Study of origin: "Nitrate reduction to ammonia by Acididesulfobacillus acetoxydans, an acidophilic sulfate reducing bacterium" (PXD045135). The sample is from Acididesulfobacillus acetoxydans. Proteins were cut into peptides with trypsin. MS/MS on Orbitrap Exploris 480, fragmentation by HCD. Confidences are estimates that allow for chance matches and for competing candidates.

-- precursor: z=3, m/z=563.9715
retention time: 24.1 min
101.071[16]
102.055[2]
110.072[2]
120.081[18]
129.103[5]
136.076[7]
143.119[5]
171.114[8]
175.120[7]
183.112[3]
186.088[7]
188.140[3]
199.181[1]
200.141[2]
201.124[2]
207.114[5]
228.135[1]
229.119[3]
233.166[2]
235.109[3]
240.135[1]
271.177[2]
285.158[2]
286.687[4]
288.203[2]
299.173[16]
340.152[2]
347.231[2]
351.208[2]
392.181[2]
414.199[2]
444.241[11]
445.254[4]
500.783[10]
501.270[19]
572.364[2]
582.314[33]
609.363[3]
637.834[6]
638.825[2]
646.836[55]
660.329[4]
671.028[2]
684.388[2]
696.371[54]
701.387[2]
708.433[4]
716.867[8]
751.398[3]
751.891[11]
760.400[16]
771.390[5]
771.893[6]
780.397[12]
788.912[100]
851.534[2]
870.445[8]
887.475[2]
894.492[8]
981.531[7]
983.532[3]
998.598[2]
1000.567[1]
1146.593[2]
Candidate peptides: {"IGQVEYLGEELRQR": "very strong"}
PTMs: none | Formula: C73H120N22O24 | Share of listed intensity explained: 76% | Backbone bonds with an ion: 10 of 13 | Measured neutral mass: 1688.893 Da
What each peak is: {"imm. Q": 101.071, "imm. E": 102.055, "imm. Y": 136.076, "a2": 143.119, "b2": 171.114, "y1": 175.120, "internal-GQ": 186.088, "internal-QV-CO": 200.141, "internal-VE-CO": 201.124, "internal-QV": 228.135, "internal-VE": 229.119, "a3": 271.177, "internal-GQV": 285.158, "y4++": 286.687, "b3": 299.173, "y5++": 351.208, "internal-VEY": 392.181, "internal-GQVE": 414.199, "y7++": 444.241, "y8++": 500.783, "y4": 572.364, "y9++": 582.314, "y10-H2O++": 637.834, "y10++": 646.836, "y5-NH3": 684.388, "y11++": 696.371, "y12-H2O++": 751.398, "y12-NH3++": 751.891, "y12++": 760.400, "y13-NH3++": 780.397, "y13++": 788.912, "y7-NH3": 870.445, "y7": 887.475, "y8-NH3": 983.532, "y8": 1000.567, "y9-NH3": 1146.593}
Likely also present: FSGEVYVLSK (2+), giving b2 235.109, y3 347.231, y5 609.363, y6 708.433, y8 894.492, y9 981.531